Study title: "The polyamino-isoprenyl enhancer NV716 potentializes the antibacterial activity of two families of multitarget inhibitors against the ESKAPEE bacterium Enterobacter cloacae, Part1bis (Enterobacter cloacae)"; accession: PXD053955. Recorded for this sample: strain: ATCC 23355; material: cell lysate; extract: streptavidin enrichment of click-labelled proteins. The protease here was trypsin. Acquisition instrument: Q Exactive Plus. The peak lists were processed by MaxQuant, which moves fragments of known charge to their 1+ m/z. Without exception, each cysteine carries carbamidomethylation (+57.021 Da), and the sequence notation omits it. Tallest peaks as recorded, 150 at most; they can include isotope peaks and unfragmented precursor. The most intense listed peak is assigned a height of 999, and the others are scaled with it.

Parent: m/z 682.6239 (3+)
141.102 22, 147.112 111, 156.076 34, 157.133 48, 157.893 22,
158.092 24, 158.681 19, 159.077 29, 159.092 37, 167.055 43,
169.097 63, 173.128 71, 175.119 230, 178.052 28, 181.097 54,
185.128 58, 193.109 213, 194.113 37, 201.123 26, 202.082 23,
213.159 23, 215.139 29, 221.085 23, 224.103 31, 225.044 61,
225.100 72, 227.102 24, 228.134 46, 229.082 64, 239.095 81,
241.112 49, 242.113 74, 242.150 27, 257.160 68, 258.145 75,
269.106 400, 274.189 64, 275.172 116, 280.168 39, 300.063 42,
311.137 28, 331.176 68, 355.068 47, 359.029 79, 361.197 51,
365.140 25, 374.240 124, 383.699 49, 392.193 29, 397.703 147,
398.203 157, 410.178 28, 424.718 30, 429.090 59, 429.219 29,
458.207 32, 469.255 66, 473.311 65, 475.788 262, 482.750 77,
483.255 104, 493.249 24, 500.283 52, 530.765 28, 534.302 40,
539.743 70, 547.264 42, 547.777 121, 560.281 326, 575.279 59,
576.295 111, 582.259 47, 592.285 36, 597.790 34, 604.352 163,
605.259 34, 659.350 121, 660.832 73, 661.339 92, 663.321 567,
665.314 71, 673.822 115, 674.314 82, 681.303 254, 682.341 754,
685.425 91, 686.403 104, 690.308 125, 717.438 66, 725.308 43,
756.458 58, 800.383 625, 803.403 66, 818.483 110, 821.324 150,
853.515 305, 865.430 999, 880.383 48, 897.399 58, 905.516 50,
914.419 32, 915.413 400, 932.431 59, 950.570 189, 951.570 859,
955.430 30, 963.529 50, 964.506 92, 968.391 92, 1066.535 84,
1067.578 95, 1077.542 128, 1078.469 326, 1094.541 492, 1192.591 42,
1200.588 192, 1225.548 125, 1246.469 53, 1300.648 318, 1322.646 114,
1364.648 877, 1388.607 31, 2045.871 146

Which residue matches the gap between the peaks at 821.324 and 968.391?
With a residue mass of 147.068, phenylalanine (F) matches the gap of 147.067.

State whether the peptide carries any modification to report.
Yes; deamidation on N10.

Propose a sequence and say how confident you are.
HMNSTSYFYN(+0.98)HSSQWR
Estimated confidence: high

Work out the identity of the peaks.
158.092 y1-NH3, 159.092 Imm-W, 175.119 y1, 241.112 a2, 269.106 b2, 361.197 y2, 365.140 b3-H2O, 458.207 y7(2+), 539.743 y8(2+), 576.295 y4, 663.321 y5, 800.383 y6, 821.324 b7, 880.383 y14-H2O(2+), 897.399 y7-H2O, 915.413 y7, 968.391 b8, 1078.469 y8, 1225.548 y9, 1246.469 b10, 1388.607 y10